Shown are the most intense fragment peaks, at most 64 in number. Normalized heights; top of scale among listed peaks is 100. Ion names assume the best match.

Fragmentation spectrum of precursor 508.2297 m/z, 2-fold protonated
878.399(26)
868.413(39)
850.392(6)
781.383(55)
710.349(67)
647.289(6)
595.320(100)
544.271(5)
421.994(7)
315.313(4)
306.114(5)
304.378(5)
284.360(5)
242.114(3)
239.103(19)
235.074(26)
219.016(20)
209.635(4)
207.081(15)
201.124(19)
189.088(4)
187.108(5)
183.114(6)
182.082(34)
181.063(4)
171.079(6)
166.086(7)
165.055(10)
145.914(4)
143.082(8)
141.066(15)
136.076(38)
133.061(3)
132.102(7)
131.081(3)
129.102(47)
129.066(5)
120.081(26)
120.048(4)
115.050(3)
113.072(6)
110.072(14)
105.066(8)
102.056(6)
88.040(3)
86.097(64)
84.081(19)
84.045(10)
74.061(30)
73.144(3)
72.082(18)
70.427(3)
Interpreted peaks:
| m/z | ion |
|---|---|
| 86.097 | imm. L/I |
| 88.040 | imm. D |
| 120.048 | a1 |
| 136.076 | imm. Y |
| 182.082 | y1 |
| 207.081 | a2 |
| 235.074 | b2 |
| 239.103 | y2 |
| 242.114 | b3-64 |
| 306.114 | b3 |
| 595.320 | y5 |
| 710.349 | y6 |
| 781.383 | y7 |
| 850.392 | y8-18 |
| 868.413 | y8 |
Interpretation: M[+15.9949]SADSRLGY
Certainty: 99%
Precursor error: +0.8 ppm
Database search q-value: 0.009
Protein: RAB11-binding protein RELCH (RELCH, Q9P260)
Residues: 499-507
Taxon: Homo sapiens
Residues whose order the peaks leave open: S5-L7

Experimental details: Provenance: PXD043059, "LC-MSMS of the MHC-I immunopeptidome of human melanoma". The sample was sourced from Homo sapiens. Experimental condition: extract: MHC class I immunoprecipitated peptides. The workflow contained no protease digestion step. Note that the instrument was orbitrap.